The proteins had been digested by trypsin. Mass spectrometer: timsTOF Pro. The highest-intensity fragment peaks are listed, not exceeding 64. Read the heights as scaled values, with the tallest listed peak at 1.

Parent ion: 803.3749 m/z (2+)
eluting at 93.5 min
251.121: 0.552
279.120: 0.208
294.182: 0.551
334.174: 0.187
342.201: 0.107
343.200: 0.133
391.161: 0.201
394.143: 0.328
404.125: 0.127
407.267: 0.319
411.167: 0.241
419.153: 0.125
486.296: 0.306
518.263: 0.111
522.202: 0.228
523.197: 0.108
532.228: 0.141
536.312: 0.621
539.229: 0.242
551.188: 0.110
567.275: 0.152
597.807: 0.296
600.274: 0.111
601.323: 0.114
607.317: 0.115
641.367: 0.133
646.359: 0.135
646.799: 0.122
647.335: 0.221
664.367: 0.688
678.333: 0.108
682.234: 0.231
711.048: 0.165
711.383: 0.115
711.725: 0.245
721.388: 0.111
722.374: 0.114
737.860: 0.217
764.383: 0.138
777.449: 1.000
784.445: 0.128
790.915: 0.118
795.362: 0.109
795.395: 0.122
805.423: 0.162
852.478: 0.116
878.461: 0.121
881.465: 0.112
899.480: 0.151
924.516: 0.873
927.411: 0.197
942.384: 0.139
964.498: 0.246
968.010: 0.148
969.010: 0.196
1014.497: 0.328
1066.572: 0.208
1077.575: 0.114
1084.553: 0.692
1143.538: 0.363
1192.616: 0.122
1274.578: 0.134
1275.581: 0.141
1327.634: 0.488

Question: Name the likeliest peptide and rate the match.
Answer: MFDQC(cam)FLQELFK (0.99)

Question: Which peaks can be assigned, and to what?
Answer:
294.18,y2
407.27,y3
536.31,y4
664.37,y5
777.45,y6
924.52,y7
1084.55,y8
1327.63,y10
737.86,y11(2+)
279.12,b2
394.14,b3
522.20,b4
682.23,b5
942.38,b7
646.36,y5-18
647.34,y5-17
597.81,y9-18(2+)
251.12,a2
391.16,int. FDQ
404.13,int. DQC(cam)
518.26,int. FLQE